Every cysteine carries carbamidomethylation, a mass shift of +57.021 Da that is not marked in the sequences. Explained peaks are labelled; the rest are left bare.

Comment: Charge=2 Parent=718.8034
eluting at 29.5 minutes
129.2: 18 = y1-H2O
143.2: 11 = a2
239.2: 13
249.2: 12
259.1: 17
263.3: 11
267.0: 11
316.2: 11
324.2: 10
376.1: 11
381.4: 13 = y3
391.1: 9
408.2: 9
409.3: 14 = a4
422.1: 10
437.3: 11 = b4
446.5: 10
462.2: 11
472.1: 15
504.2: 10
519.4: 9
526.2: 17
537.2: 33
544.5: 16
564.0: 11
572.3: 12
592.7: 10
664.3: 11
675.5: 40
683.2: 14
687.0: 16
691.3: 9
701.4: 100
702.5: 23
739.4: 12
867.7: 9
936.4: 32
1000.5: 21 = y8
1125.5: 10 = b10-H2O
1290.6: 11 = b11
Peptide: GLEHPDDYESM[Oxidation]K
P(correct): 90%
Alternatives: nothing close
Calculated mass: 1435.5926 Da; Precursor error: -0.2 ppm; Backbone bonds with an ion: 3 of 11; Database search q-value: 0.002; Observed mass: 1435.592 Da; Order taken from the database: G1-H4, P5-E9, S10-M11

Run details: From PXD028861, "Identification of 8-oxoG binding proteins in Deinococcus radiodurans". Organism: Deinococcus radiodurans R1 = ATCC 13939 = DSM 20539. Enzyme used for proteolysis: trypsin. Fragmentation | HCD. Fragments were measured at unit resolution, so match them within 0.5 m/z.